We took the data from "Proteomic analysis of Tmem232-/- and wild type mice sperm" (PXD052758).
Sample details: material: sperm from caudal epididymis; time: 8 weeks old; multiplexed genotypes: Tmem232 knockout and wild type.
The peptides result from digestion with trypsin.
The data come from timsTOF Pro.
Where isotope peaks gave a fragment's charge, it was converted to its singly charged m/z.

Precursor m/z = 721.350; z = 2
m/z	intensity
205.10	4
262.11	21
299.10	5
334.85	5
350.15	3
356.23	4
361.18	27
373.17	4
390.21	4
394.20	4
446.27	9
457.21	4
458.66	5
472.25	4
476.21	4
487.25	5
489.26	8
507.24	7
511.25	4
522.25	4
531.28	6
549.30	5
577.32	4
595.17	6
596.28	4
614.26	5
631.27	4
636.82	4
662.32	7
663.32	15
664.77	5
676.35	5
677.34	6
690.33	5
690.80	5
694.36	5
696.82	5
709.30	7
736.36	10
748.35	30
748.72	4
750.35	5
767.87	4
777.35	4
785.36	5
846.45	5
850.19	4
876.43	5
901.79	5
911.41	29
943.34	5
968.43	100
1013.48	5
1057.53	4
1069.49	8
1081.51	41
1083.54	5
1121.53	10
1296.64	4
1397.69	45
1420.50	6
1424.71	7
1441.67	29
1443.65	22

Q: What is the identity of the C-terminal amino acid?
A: Lysine (K)

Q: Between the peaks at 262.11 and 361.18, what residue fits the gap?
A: A difference of 99.07 is observed; it matches valine (V), residue mass 99.07.

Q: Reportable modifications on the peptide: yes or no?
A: No modification to report.

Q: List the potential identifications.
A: FGGVIGYSGDDINK - 99%

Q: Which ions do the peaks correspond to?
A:
  489.26 y4
  748.35 y7
  911.41 y8
  968.43 y9
  1081.51 y10
  205.10 b2
  262.11 b3
  361.18 b4
  531.28 b6
  694.36 b7
  356.23 y3-H2O
  476.21 y9-NH3(2+)
  676.35 b7-H2O

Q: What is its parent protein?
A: Dolichyl-diphosphooligosaccharide--protein glycosyltransferase subunit STT3B (Stt3b, Q3TDQ1), residues 658 to 671.

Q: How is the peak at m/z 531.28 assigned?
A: For m/z 531.28, the assignment is b6: the first 6 residues (FGGVIG), charge 1+.